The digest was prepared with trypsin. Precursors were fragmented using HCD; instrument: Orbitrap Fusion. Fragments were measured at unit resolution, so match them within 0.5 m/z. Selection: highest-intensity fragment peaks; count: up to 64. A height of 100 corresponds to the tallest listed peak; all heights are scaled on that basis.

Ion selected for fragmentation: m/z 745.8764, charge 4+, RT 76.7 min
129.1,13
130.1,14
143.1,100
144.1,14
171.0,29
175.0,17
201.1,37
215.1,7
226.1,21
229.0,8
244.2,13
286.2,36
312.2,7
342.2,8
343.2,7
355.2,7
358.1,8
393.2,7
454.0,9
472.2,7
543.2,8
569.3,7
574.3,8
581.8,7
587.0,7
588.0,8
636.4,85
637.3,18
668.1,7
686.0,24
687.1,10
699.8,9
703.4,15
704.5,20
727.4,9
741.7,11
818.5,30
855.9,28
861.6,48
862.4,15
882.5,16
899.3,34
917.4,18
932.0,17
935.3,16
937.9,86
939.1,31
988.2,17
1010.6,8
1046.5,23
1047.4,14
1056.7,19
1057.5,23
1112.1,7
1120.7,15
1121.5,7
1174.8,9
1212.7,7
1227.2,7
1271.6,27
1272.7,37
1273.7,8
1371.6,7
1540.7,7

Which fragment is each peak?
* 175.0 = y1
* 312.2 = y2
* 574.3 = y4
* 703.4 = y5
* 917.4 = y7
* 1046.5 = y8
* 588.0 = y9^2
* 1271.6 = y10
* 636.4 = y10^2
* 686.0 = y11^2
* 988.2 = y16^2
* 1056.7 = y17^2
* 1120.7 = y18^2
* 1227.2 = y20^2
* 861.6 = y21^3
* 899.3 = y22^3
* 171.0 = b2
* 286.2 = b3
* 855.9 = b15^2
* 393.2 = y3-H2O
* 143.1 = a2
* 818.5 = y20^3 or y6
* 1047.4 = y8 M+1

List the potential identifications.
GLDIENVQHVINYDVPKEVDEYVHR
Certainty: 99%

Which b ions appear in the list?
b2, b3 and b15.

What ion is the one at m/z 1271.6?
m/z 1271.6 is labelled y10, which refers to the last 10 residues (PKEVDEYVHR), charge 1+.